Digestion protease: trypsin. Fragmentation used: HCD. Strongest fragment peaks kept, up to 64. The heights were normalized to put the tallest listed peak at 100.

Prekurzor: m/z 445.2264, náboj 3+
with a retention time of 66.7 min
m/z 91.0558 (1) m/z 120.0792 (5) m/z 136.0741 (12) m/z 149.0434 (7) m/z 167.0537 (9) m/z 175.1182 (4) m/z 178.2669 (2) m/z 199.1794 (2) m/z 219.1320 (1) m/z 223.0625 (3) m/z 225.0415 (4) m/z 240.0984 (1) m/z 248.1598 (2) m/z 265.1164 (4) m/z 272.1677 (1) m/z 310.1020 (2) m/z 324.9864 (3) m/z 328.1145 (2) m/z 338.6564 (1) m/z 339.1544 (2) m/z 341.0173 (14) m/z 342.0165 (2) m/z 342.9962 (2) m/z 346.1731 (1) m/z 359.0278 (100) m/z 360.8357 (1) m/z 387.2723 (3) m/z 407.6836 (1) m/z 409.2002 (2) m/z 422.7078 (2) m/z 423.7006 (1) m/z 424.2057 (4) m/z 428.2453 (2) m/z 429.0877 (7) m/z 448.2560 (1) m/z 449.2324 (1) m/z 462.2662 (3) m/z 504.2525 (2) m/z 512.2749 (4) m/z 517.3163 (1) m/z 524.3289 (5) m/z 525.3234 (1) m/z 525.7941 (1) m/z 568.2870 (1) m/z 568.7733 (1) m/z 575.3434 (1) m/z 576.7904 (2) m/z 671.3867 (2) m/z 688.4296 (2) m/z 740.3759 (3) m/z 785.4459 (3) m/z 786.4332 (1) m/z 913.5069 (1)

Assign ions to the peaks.
175.1182 -> y1 +R, 387.2723 -> y3 +LV, 524.3289 -> y4 +H, 671.3867 -> y5 +F, 785.4459 -> y6 +N, 913.5069 -> y7 +Q, 576.7904 -> y9-H2O 2+, 265.1164 -> a2, 120.0792 -> immonium F, 136.0741 -> immonium Y

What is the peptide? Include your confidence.
YEQQNFHLVR
Confidence: 99%
Other candidates: n/a

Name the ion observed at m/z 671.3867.
Ion: y5. m/z: 671.3867. Corresponds to the last 5 residues (FHLVR), charge 1+.